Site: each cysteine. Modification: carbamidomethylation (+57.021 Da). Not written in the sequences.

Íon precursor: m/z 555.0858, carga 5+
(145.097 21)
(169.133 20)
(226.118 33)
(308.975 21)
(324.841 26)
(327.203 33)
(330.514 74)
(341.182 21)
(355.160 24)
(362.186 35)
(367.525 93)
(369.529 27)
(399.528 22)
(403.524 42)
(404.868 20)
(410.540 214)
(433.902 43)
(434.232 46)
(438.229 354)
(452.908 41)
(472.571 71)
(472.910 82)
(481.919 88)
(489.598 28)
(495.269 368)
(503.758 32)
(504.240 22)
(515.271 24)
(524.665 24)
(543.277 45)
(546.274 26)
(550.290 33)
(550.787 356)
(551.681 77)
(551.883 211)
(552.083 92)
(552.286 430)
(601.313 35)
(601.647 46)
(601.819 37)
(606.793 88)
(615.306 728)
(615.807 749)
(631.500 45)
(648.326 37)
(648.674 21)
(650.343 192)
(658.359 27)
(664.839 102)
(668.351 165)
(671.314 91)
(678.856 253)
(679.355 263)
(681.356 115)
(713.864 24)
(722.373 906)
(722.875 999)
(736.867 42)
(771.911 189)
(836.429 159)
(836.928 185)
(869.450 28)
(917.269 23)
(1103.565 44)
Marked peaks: y14 2+ isotope (722.875), y14 2+ (722.373), b11 2+ isotope (615.807), b11 2+ (615.306), y10 2+ (552.286), b10 2+ (550.787), b8 2+ (438.229), y13 2+ isotope (679.355), y13 2+ (678.856), p-NH3 5+ isotope (551.883), y12 2+ (650.343), y15 2+ (771.911), y16 2+ isotope (836.928), y16 2+ (836.429), b12 2+ (664.839), p-NH3 5+ 2nd isotope (552.083), y14 3+ (481.919), b11-NH3 2+ (606.793), p-NH3 5+ (551.681), y12 3+ isotope (434.232), y10-H2O 2+ (543.277), y10 (1103.565), y12 3+ (433.902), b14 2+ (736.867), y13 3+ (452.908), y11 2+ (601.819), int. PQ (226.118), y9 2+ (503.758), y8 (869.450), y14-NH3 2+ (713.864), int. PQE (355.160), int. VSGP (341.182)
Peptide call: PPQRPQGNPQEVSGPVPHGSAHLQEK (prob. 90%)
PTMs: none; Formula: C119H187N39O38; Monoisotopic mass: 2770.3899 Da; Precursor mass error: +1.0 ppm; Matched intensity: 78%; Organism: Homo sapiens; Measured neutral mass: 2770.393 Da; Order not shown by the fragments: P1-N8, P9-Q10, G19-K26

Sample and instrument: Biological source: Homo sapiens. Tandem mass spectra were obtained by HCD.